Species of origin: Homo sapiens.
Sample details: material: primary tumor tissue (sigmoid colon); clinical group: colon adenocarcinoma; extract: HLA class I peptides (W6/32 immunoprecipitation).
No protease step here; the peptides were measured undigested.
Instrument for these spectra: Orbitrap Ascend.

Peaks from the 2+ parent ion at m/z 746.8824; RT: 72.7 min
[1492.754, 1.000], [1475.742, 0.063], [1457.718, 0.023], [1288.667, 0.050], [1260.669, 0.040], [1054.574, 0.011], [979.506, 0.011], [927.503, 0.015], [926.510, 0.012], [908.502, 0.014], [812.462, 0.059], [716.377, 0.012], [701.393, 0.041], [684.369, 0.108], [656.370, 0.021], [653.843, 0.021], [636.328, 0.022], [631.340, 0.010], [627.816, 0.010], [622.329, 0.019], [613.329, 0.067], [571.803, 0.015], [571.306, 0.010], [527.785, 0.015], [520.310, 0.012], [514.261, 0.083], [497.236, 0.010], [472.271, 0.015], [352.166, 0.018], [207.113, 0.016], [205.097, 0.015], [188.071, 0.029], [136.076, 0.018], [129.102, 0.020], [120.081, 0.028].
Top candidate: REIDVAKNQSFW, 99%
Calculated monoisotopic mass: 1491.7470 Da; Mass error: +2.2 ppm; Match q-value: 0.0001; From protein: Structural maintenance of chromosomes protein 5 (SMC5, Q8IY18); Precursor neutral mass: 1491.750 Da; Order taken from the database: R1-D4
Marked peaks: 205.10 [y1]; 352.17 [y2]; 979.51 [y8]; 514.26 [b4]; 613.33 [b5]; 684.37 [b6]; 812.46 [b7]; 926.51 [b8]; 1054.57 [b9]; 527.79 [b9++]; 571.31 [b10++]; 1288.67 [b11]; 497.24 [b4-NH3]; 908.50 [b8-H2O]; 636.33 [b11-NH3++]; 656.37 [a6]; 1260.67 [a11]; 1492.75 [prec]; 120.08 [immonium F]